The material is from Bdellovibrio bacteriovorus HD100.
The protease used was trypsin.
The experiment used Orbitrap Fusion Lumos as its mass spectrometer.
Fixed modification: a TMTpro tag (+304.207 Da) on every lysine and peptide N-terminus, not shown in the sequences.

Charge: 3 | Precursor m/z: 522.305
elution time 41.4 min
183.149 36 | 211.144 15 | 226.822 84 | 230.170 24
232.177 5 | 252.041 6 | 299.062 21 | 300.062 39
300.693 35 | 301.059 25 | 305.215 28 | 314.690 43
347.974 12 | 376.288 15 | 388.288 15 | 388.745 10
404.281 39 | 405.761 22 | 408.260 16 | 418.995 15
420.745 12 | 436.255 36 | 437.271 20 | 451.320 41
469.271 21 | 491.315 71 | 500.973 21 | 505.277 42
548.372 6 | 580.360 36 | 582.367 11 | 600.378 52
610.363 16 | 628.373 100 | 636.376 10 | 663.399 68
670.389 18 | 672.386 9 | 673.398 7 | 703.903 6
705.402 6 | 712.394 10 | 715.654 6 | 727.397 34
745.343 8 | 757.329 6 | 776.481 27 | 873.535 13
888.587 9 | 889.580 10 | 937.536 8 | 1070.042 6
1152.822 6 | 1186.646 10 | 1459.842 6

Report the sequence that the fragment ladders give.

The precursor, m/z 522.305 with charge state 3+, has neutral mass 1563.893 Da.

The y ladder begins at 19.018 (water plus a proton) and is read from the C-terminus:
y1 451.320: +432.302 = K(+304.21)
y2 580.360: +129.040 = E
y3 727.397: +147.037 = M(+15.99)
y5 937.536: +210.139 = possibly L/I + P (order not shown)
Whole peptide (MH+) minus the last y ion: 627.36 = possibly H + W, after taking off the terminal +304.21 (order not shown)

b series, N-terminal residue first, counted from a proton (1.007):
b1 404.281: +403.274 = V with the terminal +304.21
b2 491.315: +87.034 = S
b3 628.373: +137.058 = H

Sequence with mass gaps: VSH[gap 210.139]M(ox)EK.

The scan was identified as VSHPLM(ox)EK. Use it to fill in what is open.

Gap 210.139 -> PL (210.137)
Its calculated mass is 1563.894 Da, and the precursor gives 1563.893.

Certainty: secure
Labelled peaks: 628.373: b3 | 491.315: b2 | 663.399: y3-CH4SO | 600.378: a3 | 314.690: b3++ | 451.320: y1 | 404.281: b1 | 580.360: y2 | 727.397: y3 | 305.215: whole tag | 776.481: y4-CH4SO | 500.973: prec-CH4SO+++ | 469.271: y5++ | 437.271: y5-CH4SO++ | 610.363: b3-H2O | 376.288: a1 | 873.535: y5-CH4SO | 420.745: y4++ | 388.745: y4-CH4SO++ | 937.536: y5